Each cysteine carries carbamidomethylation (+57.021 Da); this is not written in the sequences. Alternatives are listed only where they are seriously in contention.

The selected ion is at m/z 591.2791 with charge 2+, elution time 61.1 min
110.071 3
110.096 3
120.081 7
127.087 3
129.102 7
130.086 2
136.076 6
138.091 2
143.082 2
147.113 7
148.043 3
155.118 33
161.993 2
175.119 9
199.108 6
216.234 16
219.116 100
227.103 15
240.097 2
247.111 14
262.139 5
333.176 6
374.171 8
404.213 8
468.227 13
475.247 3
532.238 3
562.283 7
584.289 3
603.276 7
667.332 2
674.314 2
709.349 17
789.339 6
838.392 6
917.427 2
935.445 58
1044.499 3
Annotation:
y1 +K 147.113
y2 +D 262.139
y3 +A 333.176
y4 +A 404.213
y5 +A 475.247
y6 +S 562.283
y7 +F 709.349
y8 +E 838.392
y9 +P 935.445
y9^2 468.227
b2 +M[Oxidation]V 247.111
y1-18 129.102
y1-17 130.086
y9-18 917.427
a2 219.116
int(AA) 143.082
int(PE-28) 199.108
int(PE) 227.103
int(PEF) 374.171
int(PEFSA) 532.238
int(PEFSAA) 603.276
imm. F 120.081
Top hit: M[Oxidation]VPEFSAAADK - high
PTMs: oxidation on M1
Calculated monoisotopic mass: 1180.5434 Da
Mass error: +0.2 ppm
Intensity explained: 76%
Backbone bonds with an ion: 9 of 10
Observed mass: 1180.544 Da

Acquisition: Conditions of this sample: organism: microbial mat metagenome (Epsilon- and Gammaproteobacteria); material: filamentous microbial biofilm; setting: shallow-water marine gas vent, about 3 m depth; extract: total protein, Laemmli buffer and urea, in-gel trypsin digest; method: label-free nanoLC-MS/MS, C18, Q Exactive HF, data-dependent acquisition. Enzyme: trypsin.